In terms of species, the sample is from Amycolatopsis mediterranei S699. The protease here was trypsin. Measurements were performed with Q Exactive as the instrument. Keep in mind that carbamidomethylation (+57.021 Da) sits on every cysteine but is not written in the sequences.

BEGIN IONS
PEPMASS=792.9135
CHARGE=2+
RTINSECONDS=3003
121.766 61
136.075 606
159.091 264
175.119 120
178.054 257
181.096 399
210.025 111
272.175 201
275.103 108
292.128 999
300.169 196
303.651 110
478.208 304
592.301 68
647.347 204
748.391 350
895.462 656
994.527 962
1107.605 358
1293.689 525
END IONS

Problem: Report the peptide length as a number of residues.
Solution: A total of 13 residues.

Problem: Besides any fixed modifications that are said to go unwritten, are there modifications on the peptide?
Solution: No, there is none to report.

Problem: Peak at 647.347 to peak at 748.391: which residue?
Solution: Difference 101.044, in line with threonine (T) (residue mass 101.048).

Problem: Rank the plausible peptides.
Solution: YQWIVFTSTNAVR (firm)

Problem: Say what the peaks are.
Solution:
Y immonium: 136.075
W immonium: 159.091
y1: 175.119
internal WI-28: 272.175
b2-17: 275.103
b2: 292.128
internal WI: 300.169
b3: 478.208
y6: 647.347
y7: 748.391
y8: 895.462
y9: 994.527
y10: 1107.605
y11: 1293.689

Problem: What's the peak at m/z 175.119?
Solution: The signal at m/z 175.119 corresponds to y1, namely the last residue (R), charge 1+.

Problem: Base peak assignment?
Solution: The m/z 292.128 peak is b2, meaning the first 2 residues (YQ), charge 1+.